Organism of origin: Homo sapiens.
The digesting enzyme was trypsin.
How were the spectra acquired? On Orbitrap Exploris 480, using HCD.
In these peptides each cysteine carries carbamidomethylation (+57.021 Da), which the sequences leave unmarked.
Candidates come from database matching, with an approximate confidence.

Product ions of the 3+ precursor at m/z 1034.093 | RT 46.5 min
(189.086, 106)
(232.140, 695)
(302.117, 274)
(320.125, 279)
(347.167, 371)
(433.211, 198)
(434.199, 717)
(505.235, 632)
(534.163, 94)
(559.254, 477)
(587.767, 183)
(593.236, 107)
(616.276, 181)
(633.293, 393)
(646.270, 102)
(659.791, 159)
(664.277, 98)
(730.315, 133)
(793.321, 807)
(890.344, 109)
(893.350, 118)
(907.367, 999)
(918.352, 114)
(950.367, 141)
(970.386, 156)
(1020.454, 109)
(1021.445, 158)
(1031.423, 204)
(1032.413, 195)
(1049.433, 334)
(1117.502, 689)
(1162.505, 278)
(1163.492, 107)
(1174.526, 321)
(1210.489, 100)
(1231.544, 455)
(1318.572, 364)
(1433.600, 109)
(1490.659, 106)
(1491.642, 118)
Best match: TSMICAGGDGVISSCNGDSGGPLNCQASDGR
Confidence: high, 99%
Lower-ranked matches: none
Modifications: only the fixed ones | Calculated monoisotopic mass: 3099.2750 Da | Cleavages seen: 21 of 30 | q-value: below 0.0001 | Organism: Homo sapiens | Measured neutral mass: 3099.257 Da | Order not fixed by the main ion series: T1-S2, G7-D9, I12-G17, G30-R31
Explained peaks:
(189.086, 106) <b2>
(232.140, 695) <y2>
(302.117, 274) <b3-H2O>
(320.125, 279) <b3>
(347.167, 371) <y3>
(433.211, 198) <b4>
(434.199, 717) <y4>
(505.235, 632) <y5>
(534.163, 94) <none>
(559.254, 477) <y10 2+>
(587.767, 183) <y11 2+>
(593.236, 107) <b5>
(616.276, 181) <y12 2+>
(633.293, 393) <y6>
(646.270, 102) <b6-H2O>
(659.791, 159) <y13 2+>
(664.277, 98) <b6>
(730.315, 133) <none>
(793.321, 807) <y7>
(890.344, 109) <y8-NH3>
(893.350, 118) <b9>
(907.367, 999) <y8>
(918.352, 114) <none>
(950.367, 141) <b10>
(970.386, 156) <none>
(1020.454, 109) <y9>
(1021.445, 158) <a11>
(1031.423, 204) <b11-H2O>
(1032.413, 195) <none>
(1049.433, 334) <b11>
(1117.502, 689) <y10>
(1162.505, 278) <none>
(1163.492, 107) <none>
(1174.526, 321) <y11>
(1210.489, 100) <y25-NH3 2+>
(1231.544, 455) <y12>
(1318.572, 364) <y13>
(1433.600, 109) <y14>
(1490.659, 106) <none>
(1491.642, 118) <none>